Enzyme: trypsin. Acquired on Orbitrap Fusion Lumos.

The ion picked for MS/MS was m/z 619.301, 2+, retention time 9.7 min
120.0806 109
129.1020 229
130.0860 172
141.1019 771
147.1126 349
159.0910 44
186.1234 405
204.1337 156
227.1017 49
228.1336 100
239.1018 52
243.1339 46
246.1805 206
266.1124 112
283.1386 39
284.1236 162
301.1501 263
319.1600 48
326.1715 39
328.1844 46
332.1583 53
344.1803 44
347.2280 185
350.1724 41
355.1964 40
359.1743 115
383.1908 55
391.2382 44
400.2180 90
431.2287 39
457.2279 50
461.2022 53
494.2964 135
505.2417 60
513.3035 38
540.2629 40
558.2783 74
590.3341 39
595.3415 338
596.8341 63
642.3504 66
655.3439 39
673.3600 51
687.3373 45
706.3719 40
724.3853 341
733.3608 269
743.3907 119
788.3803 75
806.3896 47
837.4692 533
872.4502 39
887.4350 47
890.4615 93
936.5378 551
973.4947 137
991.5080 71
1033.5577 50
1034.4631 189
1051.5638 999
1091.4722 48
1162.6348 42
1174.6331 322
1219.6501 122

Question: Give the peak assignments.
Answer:
- y1, 147.1126
- y2, 204.1337
- y3, 319.1600
- b7, 733.3608
- b9, 1034.4631
- y1-18, 129.1020
- y1-17, 130.0860
- y2-18, 186.1234
- y3-18, 301.1501
- imm(F), 120.0806
- imm(W), 159.0910

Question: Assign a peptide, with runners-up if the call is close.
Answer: RGGFSLDWDGK
Est. probability: 98%
Other possibilities: n/a

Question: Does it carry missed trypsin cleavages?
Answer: Yes: after R1 (1 in all).

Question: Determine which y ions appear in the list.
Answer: y1, y2 and y3.

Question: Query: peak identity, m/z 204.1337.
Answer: What appears at m/z 204.1337 is y2, namely the last 2 residues (GK), charge 1+.

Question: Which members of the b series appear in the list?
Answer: b7 and b9.